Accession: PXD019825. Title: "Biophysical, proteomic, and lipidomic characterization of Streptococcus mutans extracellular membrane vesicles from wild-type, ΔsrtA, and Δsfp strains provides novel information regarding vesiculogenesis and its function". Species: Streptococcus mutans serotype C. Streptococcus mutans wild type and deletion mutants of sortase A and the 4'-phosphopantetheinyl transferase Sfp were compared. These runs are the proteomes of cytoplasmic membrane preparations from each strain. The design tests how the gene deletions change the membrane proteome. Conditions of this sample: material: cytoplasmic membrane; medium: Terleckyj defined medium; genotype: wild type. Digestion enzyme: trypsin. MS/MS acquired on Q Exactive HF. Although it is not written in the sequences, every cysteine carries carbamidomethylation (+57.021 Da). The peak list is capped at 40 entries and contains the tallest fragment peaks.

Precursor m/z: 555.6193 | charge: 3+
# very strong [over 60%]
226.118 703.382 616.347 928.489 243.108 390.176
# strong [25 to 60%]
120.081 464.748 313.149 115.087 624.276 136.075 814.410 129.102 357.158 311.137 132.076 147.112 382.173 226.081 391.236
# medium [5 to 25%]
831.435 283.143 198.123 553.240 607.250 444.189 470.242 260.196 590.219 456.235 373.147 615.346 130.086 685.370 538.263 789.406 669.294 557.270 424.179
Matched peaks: 147.11 y1 +K, 260.20 y2 +L, 391.24 y3 +M, 616.35 y5 +PQ, 703.38 y6 +S, 831.44 y7 +Q, 928.49 y8 +P, 464.75 y8(2+), 243.11 b2 +NQ, 390.18 b3 +F, 553.24 b4 +Y, 624.28 b5 +A, 129.10 y1-18, 130.09 y1-17, 685.37 y6-18, 814.41 y7-17, 456.24 y8-17(2+), 226.08 b2-17, 373.15 b3-17, 607.25 b5-17, 198.12 internal-PQ-28, 226.12 internal-PQ, 283.14 internal-FY-28, 311.14 internal-FY, 313.15 internal-PQS, 357.16 internal-PQM, 382.17 internal-FYA, 444.19 internal-SPQM, 470.24 internal-PQML, 538.26 internal-PQSPQ, 120.08 immonium F, 136.08 immonium Y
Leading candidate: NQFYALPQSPQMLK (0.99)
Molecular formula: C76H117N19O21S
Theoretical neutral mass: 1663.8392 Da
Matched intensity: 88%
Protein: Aspartate--tRNA(Asp/Asn) ligase (aspS1, Q8DSG3)
Organism: Streptococcus mutans